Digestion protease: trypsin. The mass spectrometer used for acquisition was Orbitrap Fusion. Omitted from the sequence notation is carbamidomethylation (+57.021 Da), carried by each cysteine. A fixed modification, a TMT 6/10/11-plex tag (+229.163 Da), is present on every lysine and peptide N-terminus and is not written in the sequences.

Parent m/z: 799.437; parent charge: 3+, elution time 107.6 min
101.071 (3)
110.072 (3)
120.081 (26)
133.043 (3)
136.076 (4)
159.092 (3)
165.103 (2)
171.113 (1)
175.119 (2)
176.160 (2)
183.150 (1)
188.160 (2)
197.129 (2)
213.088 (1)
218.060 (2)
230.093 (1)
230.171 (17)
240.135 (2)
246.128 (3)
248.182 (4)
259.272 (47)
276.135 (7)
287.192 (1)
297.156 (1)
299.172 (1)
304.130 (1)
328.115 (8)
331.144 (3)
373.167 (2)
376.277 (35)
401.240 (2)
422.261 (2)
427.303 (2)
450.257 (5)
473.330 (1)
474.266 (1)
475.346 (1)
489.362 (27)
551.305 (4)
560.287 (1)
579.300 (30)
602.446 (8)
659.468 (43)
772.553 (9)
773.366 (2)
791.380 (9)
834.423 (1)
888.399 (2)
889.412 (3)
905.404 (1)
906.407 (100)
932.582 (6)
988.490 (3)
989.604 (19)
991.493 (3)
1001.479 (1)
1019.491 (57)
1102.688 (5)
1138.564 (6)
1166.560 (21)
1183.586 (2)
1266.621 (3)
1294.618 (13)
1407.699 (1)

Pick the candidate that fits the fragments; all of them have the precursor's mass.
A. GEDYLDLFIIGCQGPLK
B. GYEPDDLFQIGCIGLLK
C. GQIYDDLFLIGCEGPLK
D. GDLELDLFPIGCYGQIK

The peptide is GYEPDDLFQIGCIGLLK (B). Matches (b and y ions) = 3 for A, 17 for B, 3 for C and 3 for D.

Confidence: secure, 99%
Peak annotations: {"376.277": "y1", "489.362": "y2", "602.446": "y3", "659.468": "y4", "772.553": "y5", "932.582": "y6", "989.604": "y7", "1102.688": "y8", "287.192": "b1", "450.257": "b2", "579.300": "b3", "791.380": "b5", "906.407": "b6", "1019.491": "b7", "1166.560": "b8", "1294.618": "b9", "1407.699": "b10", "773.366": "b5-H2O", "888.399": "b6-H2O", "1001.479": "b7-H2O", "422.261": "a2", "551.305": "a3", "991.493": "a7", "1138.564": "a8", "1266.621": "a9", "171.113": "int. IG", "213.088": "int. PD", "218.060": "int. GC", "276.135": "int. FQ", "299.172": "int. QIG", "328.115": "int. PDD", "331.144": "int. IGC", "101.071": "imm. Q", "120.081": "imm. F", "133.043": "imm. C(cam)", "136.076": "imm. Y", "230.171": "intact tag"}